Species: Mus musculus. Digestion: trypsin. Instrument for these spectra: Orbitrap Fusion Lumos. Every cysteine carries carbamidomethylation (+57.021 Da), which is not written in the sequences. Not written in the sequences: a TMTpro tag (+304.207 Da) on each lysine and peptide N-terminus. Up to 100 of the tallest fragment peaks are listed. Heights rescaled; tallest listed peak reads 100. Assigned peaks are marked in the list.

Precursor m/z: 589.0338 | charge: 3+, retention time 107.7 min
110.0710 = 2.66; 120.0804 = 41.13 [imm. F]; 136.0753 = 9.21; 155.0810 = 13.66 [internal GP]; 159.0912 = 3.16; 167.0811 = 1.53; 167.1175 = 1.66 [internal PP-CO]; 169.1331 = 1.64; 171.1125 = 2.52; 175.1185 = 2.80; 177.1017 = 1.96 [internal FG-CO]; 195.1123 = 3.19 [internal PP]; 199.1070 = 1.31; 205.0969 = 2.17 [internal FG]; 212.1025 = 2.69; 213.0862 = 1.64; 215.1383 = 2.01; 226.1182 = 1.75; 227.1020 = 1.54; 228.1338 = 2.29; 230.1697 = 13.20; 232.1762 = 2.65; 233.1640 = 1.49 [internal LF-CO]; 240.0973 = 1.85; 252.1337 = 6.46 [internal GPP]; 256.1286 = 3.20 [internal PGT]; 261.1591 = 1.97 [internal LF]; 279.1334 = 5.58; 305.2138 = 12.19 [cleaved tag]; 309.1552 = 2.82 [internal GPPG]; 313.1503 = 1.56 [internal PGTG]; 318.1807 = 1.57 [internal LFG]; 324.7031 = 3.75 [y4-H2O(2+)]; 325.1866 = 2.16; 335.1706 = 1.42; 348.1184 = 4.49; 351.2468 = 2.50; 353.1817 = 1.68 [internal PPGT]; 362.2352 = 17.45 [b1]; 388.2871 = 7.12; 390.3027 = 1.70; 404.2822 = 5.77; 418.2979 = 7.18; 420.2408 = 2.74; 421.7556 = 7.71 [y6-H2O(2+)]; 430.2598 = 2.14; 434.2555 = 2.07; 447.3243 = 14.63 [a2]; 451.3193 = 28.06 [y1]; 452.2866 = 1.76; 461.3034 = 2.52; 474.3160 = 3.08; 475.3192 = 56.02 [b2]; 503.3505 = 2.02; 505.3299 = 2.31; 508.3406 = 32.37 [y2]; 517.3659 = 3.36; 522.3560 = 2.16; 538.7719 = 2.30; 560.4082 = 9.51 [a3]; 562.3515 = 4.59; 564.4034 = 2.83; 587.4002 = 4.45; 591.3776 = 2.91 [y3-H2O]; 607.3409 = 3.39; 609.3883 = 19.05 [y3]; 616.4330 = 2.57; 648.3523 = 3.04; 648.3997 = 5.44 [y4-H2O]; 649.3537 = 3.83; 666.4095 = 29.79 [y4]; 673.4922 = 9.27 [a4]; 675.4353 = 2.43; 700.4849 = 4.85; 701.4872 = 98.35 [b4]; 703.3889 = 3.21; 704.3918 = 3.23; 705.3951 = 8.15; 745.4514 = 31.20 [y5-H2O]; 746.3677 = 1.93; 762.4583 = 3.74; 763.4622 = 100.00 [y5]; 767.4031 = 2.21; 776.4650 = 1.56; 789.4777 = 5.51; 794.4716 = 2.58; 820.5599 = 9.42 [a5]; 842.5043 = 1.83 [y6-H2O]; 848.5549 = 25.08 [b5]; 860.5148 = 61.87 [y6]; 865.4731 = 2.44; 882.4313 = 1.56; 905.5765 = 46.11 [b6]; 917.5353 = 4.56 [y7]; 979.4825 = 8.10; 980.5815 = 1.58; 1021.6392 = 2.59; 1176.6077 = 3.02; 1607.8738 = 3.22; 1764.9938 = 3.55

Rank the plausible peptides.
GILLFGPPGTGK - 0.99

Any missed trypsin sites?
No, none.

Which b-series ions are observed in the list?
b1, b2, b4, b5 and b6.

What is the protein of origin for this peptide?
Fidgetin-like protein 1 (Fignl1, Q8BPY9), residues 445 to 456 (shared; other genes: 2).

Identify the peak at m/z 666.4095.
m/z 666.4095 is assigned as y4, that is, the last 4 residues (GTGK), charge 1+.